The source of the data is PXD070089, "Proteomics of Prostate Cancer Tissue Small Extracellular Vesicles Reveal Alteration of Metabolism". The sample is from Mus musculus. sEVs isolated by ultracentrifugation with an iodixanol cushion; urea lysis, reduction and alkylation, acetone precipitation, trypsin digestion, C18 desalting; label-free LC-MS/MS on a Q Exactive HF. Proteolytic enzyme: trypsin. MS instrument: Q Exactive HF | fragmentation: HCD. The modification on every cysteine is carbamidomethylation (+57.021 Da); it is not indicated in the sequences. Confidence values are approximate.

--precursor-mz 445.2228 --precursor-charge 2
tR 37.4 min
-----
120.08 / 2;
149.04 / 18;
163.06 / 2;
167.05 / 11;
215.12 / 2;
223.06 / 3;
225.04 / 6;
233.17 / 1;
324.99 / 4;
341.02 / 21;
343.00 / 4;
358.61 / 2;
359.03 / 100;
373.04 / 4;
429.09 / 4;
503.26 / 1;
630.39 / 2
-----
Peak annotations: y4 503.26
Putative peptide: KEEAEQR, probability 0.60; or another sequence or form, probability 0.40